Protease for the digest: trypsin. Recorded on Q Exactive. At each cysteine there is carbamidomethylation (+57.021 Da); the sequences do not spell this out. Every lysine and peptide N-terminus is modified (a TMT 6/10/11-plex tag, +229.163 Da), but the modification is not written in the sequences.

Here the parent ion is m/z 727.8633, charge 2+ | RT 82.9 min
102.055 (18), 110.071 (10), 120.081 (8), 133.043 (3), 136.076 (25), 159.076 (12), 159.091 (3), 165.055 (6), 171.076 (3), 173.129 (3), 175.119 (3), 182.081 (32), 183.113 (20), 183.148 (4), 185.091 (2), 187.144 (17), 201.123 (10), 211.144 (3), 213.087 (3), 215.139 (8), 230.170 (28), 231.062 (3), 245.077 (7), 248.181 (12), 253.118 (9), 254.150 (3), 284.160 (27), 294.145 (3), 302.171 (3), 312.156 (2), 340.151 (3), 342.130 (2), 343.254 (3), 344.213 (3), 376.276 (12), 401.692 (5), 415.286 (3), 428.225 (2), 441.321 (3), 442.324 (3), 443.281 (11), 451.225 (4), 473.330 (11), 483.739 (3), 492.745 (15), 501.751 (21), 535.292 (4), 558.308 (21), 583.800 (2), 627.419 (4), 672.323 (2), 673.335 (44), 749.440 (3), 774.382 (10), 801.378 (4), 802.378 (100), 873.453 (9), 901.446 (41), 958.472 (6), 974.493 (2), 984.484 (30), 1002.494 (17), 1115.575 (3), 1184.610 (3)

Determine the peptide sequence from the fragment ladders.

The 2+ precursor ion, m/z 727.8633, has neutral mass 1453.712 Da.

Beginning at water plus a proton (19.018), read the y ions from the C-terminus:
y1 182.081: +163.063 = Y
y2 253.118: +71.037 = A
y3 340.151: +87.033 = S
Going from the last y ion to the whole peptide (MH+): 1114.57 = an open gap

b series, N-terminal residue first, counted from a proton (1.007):
b(n) 344.213: +343.206 = a gap consistent with N, or G + G, after taking off the terminal +229.16
b(n) 443.281: +99.068 = V
b(n) 558.308: +115.027 = D
b(n) 673.335: +115.027 = D
b(n) 802.378: +129.043 = E
b(n) 901.446: +99.068 = V
b(n) 1002.494: +101.048 = T
b(n) 1115.575: +113.081 = L/I
MH+ less water exceeds the last b ion by 321.13, corresponding to an open gap

That gives {343.206}VDDEVTLSAY; these steps do not settle the rest. I and L are not distinguished.

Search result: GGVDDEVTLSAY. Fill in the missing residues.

- [TMT6plex]-GG: calculated 343.206, observed 343.206
The peptide's calculated mass is 1453.714 Da.

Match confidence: near certain
Annotation: 102.055 is Imm-E, 136.076 is Imm-Y, 159.076 is int. SA, 173.129 is int. VT-CO, 182.081 is y1, 183.113 is int. VT-H2O, 187.144 is int. TL-CO, 201.123 is int. VT, 215.139 is int. TL, 230.170 is tag ion, 231.062 is int. DD, 245.077 is int. DE, 253.118 is y2, 284.160 is int. TLS-H2O, 302.171 is int. TLS, 340.151 is y3, 344.213 is b2, 415.286 is a3, 443.281 is b3, 558.308 is b4, 673.335 is b5, 774.382 is a6, 802.378 is b6, 873.453 is a7, 901.446 is b7, 974.493 is a8, 984.484 is b8-H2O, 1002.494 is b8, 1115.575 is b9, 1184.610 is b10-H2O